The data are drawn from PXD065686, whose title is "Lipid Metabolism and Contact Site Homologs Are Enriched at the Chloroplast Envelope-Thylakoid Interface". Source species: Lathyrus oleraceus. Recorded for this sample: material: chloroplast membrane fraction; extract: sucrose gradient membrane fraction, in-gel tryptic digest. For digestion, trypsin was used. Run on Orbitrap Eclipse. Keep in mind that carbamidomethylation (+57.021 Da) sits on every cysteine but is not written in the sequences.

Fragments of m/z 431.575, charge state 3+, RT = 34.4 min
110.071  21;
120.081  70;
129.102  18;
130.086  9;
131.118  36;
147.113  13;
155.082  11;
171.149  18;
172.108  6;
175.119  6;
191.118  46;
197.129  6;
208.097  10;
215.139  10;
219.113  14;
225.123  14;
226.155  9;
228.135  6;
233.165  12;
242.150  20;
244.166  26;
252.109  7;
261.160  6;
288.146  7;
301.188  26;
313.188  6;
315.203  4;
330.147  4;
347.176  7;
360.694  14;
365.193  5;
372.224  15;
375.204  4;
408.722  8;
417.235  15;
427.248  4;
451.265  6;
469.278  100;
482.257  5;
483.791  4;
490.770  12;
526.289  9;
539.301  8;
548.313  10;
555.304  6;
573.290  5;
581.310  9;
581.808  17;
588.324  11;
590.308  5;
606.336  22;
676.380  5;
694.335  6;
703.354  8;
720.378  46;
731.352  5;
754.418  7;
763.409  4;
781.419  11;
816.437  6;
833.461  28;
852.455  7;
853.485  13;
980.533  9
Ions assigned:
- y1, 147.113
- y2, 244.166
- y3, 301.188
- y4, 372.224
- y5, 469.278
- y6, 606.336
- y7, 720.378
- y7(2+), 360.694
- y8, 833.461
- y8(2+), 417.235
- y9, 980.533
- y9(2+), 490.770
- y10(2+), 526.289
- b2, 242.150
- b3, 313.188
- y1-18, 129.102
- y1-17, 130.086
- y2-18, 226.155
- y7-17, 703.354
- y8-17, 816.437
- y8-17(2+), 408.722
- y9-17(2+), 482.257
- y11-17(2+), 581.808
- b2-17, 225.123
- int(GP), 155.082
- int(AF-28), 191.118
- int(AF), 219.113
- int(LN), 228.135
- int(FL-28), 233.165
- int(NH), 252.109
- int(FL), 261.160
- int(LNH), 365.193
- int(FLN), 375.204
- imm H, 110.071
- imm F, 120.081
Likeliest peptide: LQAFLNHPAGPK 99%
Modified residues: none
Elemental formula: C60H93N17O15
Share of listed intensity explained: 73%
Bonds covered: 10 of 11
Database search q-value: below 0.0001
From protein: Mitochondrial pyruvate carrier (KIW84_014820, A0A9D5BP28)
Taxon: Pisum sativum
Observed mass: 1291.703 Da
Residues whose order the peaks leave open: L1-Q2